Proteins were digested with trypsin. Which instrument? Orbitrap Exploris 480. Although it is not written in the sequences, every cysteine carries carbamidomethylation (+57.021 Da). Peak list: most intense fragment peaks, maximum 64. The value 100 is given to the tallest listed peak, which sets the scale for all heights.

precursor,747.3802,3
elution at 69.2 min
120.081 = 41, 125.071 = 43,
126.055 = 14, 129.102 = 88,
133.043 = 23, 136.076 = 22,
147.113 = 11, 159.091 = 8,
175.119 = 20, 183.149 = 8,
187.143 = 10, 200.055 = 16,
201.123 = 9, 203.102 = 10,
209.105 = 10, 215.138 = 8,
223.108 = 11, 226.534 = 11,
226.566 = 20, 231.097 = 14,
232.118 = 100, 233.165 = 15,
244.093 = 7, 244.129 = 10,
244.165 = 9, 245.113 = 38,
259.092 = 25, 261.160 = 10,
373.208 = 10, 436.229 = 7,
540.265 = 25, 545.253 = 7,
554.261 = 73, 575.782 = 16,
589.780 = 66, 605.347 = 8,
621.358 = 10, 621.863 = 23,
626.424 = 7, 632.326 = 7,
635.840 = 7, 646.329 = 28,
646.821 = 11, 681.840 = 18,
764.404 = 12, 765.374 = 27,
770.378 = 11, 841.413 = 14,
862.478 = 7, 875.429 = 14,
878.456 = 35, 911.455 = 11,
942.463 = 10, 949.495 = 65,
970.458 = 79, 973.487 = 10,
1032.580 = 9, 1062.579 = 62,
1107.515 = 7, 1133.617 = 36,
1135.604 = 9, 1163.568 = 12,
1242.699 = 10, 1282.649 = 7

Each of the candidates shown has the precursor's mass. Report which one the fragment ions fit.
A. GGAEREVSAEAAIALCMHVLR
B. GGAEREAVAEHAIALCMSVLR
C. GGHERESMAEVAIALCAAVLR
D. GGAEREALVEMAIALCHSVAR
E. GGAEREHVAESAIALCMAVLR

B fits best. b and y ions with a match: 1 for A, 16 for B, 1 for C, 1 for D and 2 for E.

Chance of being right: 99%
Peak identities:
- b10, 970.458
- b11^2, 554.261
- b12^2, 589.780
- y8, 949.495
- y9, 1062.579
- y10, 1133.617
- y7, 878.456
- b13^2, 646.329
- y6, 765.374
- immonium C(cam), 133.043
- y1, 175.119
- b14^2, 681.840
- b9, 841.413
- b8, 770.378
- HA internal, 209.105
- a10, 942.463
- y5, 605.347
- b11, 1107.515
- y11^2, 635.840
- b11-H2O^2, 545.253